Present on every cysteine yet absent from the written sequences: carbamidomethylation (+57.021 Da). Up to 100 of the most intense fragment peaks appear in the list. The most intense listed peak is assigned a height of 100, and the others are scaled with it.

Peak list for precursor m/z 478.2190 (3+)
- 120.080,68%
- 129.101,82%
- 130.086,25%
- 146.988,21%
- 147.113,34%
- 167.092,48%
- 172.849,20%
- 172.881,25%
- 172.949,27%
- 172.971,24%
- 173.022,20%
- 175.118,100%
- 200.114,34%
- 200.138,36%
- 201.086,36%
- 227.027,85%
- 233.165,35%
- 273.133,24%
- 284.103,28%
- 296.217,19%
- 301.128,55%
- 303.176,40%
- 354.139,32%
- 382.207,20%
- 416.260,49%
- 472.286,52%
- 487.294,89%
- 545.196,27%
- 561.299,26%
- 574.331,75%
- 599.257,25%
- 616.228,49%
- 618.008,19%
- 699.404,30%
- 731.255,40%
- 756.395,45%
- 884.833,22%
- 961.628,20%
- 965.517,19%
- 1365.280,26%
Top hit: YHDEADQSALQR (0.99)
Modifications: none
Molecular formula: C59H89N19O23
Precursor mass error: -1.9 ppm
Cleavages seen: 9 of 11
Protein match: General transcription factor 3C polypeptide 1 (GTF3C1, Q12789)
Peaks accounted for: 175.118 (y1) | 303.176 (y2) | 416.260 (y3) | 487.294 (y4) | 574.331 (y5) | 301.128 (b2) | 545.196 (b4) | 616.228 (b5) | 731.255 (b6) | 273.133 (a2)

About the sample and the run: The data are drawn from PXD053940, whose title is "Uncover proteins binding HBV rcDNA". organism=Homo sapiens. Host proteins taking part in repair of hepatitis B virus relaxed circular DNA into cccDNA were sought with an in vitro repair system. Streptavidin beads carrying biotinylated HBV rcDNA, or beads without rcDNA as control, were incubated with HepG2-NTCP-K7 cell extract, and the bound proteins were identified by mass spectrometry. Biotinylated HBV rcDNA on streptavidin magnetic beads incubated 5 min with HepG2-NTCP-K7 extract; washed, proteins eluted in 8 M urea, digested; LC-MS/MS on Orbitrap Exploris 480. The sample: strain: HepG2-NTCP-K7; material: cell extract; time: 5 min; extract: streptavidin bead pull-down, urea elution. Enzyme used for proteolysis: trypsin. Instrument used: Orbitrap Exploris 480. Fragmentation used: HCD.